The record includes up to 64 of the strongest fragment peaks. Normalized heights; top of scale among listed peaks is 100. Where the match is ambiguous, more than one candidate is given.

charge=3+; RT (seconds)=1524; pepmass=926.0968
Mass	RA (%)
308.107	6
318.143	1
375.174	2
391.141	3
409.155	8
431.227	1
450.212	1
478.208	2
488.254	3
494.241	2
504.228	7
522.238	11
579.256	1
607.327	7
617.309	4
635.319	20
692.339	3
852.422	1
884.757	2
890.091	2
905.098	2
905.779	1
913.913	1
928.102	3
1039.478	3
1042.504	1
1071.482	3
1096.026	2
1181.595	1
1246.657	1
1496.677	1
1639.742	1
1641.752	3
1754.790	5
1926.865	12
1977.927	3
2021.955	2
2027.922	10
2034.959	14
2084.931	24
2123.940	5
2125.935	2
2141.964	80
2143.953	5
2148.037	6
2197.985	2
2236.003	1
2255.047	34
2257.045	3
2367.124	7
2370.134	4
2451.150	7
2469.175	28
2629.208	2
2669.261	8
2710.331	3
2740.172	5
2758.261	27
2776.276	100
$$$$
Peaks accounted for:
- b2, 308.107
- b3-H2O, 391.141
- b3, 409.155
- internal C(cam)TLL, 488.254
- a4, 494.241
- b4-H2O, 504.228
- b4, 522.238
- a5, 607.327
- b5-H2O, 617.309
- b5, 635.319
- b6, 692.339
- y19-CH4SO++, 1039.478
- y19++, 1071.482
- y13, 1639.742
- y14, 1754.790
- y16, 1926.865
- y17, 2027.922
- y18, 2084.931
- y19-H2O, 2123.940
- y19, 2141.964
- y20, 2255.047
- y22-H2O, 2451.150
- y22, 2469.175
- y23, 2629.208
- precursor, 2776.276
Top candidate: FC(cam)TLLGGTTADAM(ox)C(cam)P(ox)ILEFEADRR
Confidence in the match: very low
Neutral mass: 2775.269 Da

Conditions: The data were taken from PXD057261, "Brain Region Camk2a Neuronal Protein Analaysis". Taxonomy: Mus musculus. The proteins had been digested by trypsin. Tandem mass spectra were obtained on timsTOF Pro.